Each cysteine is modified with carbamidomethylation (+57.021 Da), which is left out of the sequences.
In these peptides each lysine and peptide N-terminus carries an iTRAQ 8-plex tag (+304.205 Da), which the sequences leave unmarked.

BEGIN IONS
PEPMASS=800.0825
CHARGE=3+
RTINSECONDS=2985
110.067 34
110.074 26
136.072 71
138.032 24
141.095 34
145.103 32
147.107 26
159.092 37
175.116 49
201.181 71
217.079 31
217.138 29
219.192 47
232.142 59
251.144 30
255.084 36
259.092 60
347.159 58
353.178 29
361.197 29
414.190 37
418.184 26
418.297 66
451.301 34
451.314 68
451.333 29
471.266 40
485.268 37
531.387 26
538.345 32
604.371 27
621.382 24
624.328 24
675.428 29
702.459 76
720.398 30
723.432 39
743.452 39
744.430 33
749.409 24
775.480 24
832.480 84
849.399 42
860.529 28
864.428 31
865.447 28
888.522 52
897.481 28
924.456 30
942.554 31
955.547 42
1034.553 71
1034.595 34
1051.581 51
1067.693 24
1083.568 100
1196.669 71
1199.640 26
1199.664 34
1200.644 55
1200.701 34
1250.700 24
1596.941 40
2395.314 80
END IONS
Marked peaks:
ion	m/z
y1 +R	175.12
y2 +W	361.20
y5 +QFL	749.41
y6 +D	864.43
y8 +GL	1034.55
b8	849.40
immonium W	159.09
Proposed peptide: SDGGGGGGVDTSLGLDQFLWR (90%)
Modified residues: only the fixed ones
Chemical formula: C97[13C]7H160N29[15N]O35
Calculated monoisotopic mass: 2397.1868 Da
Cleavages seen: 6 of 20
Observed mass: 2397.226 Da

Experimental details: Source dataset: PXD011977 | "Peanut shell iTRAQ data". Species sampled: Arachis hypogaea. Experimental condition: run type: fraction series; material: shell; extract: high-pH reversed-phase peptide fraction; itraq channels: mixed treatment conditions. The peptides come from proteins digested with trypsin. MS/MS acquired on TripleTOF 5600.